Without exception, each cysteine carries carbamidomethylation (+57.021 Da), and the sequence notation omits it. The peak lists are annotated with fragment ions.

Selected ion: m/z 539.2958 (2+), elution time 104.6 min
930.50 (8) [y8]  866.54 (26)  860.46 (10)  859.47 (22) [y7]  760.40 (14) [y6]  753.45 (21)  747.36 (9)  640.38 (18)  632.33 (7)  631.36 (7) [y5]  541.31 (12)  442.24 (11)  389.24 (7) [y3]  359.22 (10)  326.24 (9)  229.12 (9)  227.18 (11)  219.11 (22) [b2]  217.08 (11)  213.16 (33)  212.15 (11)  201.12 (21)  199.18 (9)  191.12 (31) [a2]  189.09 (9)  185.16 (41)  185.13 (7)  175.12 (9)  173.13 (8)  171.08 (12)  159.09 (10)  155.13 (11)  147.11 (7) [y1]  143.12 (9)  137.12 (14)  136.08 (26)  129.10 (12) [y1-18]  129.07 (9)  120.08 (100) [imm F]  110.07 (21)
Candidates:
  FAVEEIIQ[Deamidated]K (firm, 99%)
Mods: deamidation on Q8 | Calculated monoisotopic mass: 1076.5754 Da | Observed mass: 1076.577 Da | Order not shown by the fragments: E5-I6, I7-Q8

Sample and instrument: Sample from Homo sapiens. Experimental condition: material: formalin-fixed paraffin-embedded tumor tissue; clinical group: diffuse large B-cell lymphoma; mixed: patient tumor and super-SILAC cell line standard; extract: tryptic peptides, strong anion exchange fractionation. The peptides come from proteins digested with trypsin. The fragmentation method was HCD.